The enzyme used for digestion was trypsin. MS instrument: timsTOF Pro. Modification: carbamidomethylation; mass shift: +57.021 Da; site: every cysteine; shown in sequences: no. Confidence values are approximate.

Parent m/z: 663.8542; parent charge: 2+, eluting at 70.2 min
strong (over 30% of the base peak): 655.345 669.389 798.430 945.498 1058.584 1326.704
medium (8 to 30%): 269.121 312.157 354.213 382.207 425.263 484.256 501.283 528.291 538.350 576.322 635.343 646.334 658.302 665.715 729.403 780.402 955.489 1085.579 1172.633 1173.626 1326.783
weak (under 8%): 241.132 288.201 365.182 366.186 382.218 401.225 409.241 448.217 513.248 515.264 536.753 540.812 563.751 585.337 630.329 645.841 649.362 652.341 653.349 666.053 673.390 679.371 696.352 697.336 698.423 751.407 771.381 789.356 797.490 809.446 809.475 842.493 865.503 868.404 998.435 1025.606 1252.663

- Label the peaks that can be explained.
  y(2) +IR at 288.201, y(3) +H at 425.263, y(4) +I at 538.350, y(5) +M at 669.389, y(6) +E at 798.430, y(7) +F at 945.498, y(8) +L at 1058.584, y(9) +N at 1172.633, y(10)++ +P at 635.343, b(3) +GPN at 269.121, b(4) +L at 382.207, b(7) +FEM at 789.356, y(10)-NH3 at 1252.663, b(4)-NH3 at 365.182, a(3) at 241.132, a(4) at 354.213, precursor-NH3++ at 655.345, precursor at 1326.704, y(9) isotope at 1173.626

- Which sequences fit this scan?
  GPNLFEMIHIR
Confidence: 99%
Other candidates: n/a

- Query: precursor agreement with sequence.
  The m/z should be 663.8530 in theory, so the error is +1.8 ppm.

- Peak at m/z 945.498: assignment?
  That peak, m/z 945.498, is y(7): the last 7 residues (FEMIHIR), charge 1+.